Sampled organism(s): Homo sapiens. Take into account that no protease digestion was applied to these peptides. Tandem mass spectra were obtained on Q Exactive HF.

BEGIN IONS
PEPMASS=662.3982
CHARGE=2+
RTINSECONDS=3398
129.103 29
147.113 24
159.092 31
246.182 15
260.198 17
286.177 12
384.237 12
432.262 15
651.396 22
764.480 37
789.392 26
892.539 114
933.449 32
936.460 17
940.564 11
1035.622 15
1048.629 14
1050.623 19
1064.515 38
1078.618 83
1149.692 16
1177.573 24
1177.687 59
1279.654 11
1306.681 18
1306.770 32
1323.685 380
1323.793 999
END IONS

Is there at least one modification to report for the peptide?
Modifications to report: none.

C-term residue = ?
K, that is, lysine.

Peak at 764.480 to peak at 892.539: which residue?
The gap is 128.059, which matches glutamine (Q), residue mass 128.059.

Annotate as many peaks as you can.
y1 +K (147.113), y2 +V (246.182), y3 +W (432.262), y8 (940.564), b3 +RVQ (384.237), b6 +PGL (651.396), b7 +L (764.480), b8 +Q (892.539), b9 +W (1078.618), b10 +V (1177.687), y1-H2O (129.103), a9 (1050.623), a10 (1149.692), prec (1323.793), imm(W) (159.092)

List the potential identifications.
  RVQPGLLQWVK	99%

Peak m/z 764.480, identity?
m/z 764.480 represents b7, namely the first 7 residues (RVQPGLL), charge 1+.

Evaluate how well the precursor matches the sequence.
The theoretical m/z is 662.3984, which gives an error of -0.3 ppm.

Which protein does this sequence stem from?
Dermokine (DMKN, Q6E0U4), residues 464 to 474.